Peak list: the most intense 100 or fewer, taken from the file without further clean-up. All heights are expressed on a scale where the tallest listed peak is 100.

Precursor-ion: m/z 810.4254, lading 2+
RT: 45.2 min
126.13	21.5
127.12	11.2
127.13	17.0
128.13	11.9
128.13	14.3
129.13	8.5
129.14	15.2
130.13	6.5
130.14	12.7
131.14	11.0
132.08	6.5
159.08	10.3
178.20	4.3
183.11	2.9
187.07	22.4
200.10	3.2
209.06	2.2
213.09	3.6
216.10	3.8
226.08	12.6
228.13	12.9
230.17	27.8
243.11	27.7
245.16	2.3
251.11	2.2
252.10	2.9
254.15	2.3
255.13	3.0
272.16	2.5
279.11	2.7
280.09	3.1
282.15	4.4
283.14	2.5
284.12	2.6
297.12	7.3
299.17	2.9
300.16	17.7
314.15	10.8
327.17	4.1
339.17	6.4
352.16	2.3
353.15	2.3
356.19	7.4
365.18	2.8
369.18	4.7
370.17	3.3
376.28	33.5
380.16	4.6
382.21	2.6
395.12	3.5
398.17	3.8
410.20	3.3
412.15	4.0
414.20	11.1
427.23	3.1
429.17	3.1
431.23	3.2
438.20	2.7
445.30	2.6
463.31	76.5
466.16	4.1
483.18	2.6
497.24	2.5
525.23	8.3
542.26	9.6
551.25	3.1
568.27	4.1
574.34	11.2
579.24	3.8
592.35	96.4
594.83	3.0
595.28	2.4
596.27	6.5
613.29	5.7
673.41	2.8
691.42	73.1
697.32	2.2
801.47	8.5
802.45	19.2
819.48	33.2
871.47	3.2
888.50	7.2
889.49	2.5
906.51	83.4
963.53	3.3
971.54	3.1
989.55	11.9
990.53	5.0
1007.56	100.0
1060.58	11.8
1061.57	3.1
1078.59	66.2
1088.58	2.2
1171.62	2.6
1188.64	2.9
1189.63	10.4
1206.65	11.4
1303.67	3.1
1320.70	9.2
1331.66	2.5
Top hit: DALNQATSQVESK[TMT6plex] (almost certain)
Elemental formula: C64[13C]4H115N18[15N]O26
Calculated monoisotopic mass: 1618.8365 Da
Bonds covered: 11 of 12
Protein match: Ribosome-binding protein 1 (Rrbp1, Q99PL5)
Protein positions: 1010-1022
Neutral mass: 1618.836 Da
Residues whose order the peaks leave open: D1-A2
Peak labels:
ion	m/z
y1 +K[TMT6plex]	376.28
y2 +S	463.31
y3 +E	592.35
y4 +V	691.42
y5 +Q	819.48
y6 +S	906.51
y7 +T	1007.56
y8 +A	1078.59
y9 +Q	1206.65
y10 +N	1320.70
b2 +DA	187.07
b3 +L	300.16
b4 +N	414.20
b5 +Q	542.26
b6 +A	613.29
y2-H2O	445.30
y3-H2O	574.34
y4-H2O	673.41
y5-H2O	801.47
y5-NH3	802.45
y6-H2O	888.50
y6-NH3	889.49
y7-H2O	989.55
y7-NH3	990.53
y8-H2O	1060.58
y8-NH3	1061.57
y9-H2O	1188.64
y9-NH3	1189.63
y9-H2O++	594.83
y10-NH3	1303.67
b3-H2O	282.15
b5-NH3	525.23
b6-H2O	595.28
b6-NH3	596.27
b7-NH3	697.32
a2	159.08
a3	272.16
QA internal	200.10
SQ internal	216.10
LN internal	228.13
NQ internal	243.11
ALN internal	299.17
NQA internal	314.15
LNQ internal	356.19
ALNQ internal	427.23
cleaved tag	230.17
reporter	126.13
reporter	127.12
reporter	127.13
reporter	128.13
reporter	128.13
reporter	129.13
reporter	129.14
reporter	130.13
reporter	130.14
reporter	131.14

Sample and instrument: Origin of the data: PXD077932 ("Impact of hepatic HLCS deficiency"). Sample organism: Mus musculus. Protein digestion was performed with trypsin. Spectra were acquired by HCD fragmentation; the instrument was Orbitrap Fusion Lumos.